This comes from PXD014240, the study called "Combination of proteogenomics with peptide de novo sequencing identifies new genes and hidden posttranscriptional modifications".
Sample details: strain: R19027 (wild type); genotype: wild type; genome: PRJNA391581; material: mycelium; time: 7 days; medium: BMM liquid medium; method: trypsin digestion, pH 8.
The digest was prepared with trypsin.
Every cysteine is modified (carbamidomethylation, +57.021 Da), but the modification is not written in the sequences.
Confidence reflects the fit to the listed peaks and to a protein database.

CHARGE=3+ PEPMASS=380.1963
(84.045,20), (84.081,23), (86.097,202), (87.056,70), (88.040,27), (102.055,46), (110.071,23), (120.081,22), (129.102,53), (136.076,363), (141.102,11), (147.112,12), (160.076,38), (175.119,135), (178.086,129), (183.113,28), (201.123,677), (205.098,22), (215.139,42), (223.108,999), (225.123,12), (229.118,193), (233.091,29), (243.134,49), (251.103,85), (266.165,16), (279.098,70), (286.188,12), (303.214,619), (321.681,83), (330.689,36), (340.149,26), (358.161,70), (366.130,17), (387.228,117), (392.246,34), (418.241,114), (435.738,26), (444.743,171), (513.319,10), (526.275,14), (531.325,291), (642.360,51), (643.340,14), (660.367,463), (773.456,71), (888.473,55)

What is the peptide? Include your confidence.
SYDLELDKR
Confidence: secure, 99%

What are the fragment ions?
Imm-E-H2O (84.045), Imm-K-NH3 (84.081), Imm-L/I (86.097), Imm-D (88.040), Imm-E (102.055), Imm-Y (136.076), y1 (175.119), int. DL-CO (201.123), int. LE-CO (215.139), a2 (223.108), int. LE-H2O (225.123), int. DL (229.118), b2-H2O (233.091), int. LE (243.134), b2 (251.103), y4^2+ (266.165), int. YD (279.098), y2-NH3 (286.188), y2 (303.214), y5-H2O^2+ (321.681), y5^2+ (330.689), int. DLE-H2O (340.149), int. DLE (358.161), b3 (366.130), y6^2+ (387.228), y3 (418.241), y7-H2O^2+ (435.738), y7^2+ (444.743), y4-H2O (513.319), y8^2+ (526.275), y4 (531.325), y5-H2O (642.360), y5-NH3 (643.340), y5 (660.367), y6 (773.456), y7 (888.473)

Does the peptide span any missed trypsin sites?
The sequence shows 1: after K8.

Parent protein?
Actin-related protein 2 (SMACR_06923, A0A8S8ZVW7), residues 227 to 235.

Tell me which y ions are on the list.
y1, y2, y3, y4, y5, y6, y7 and y8.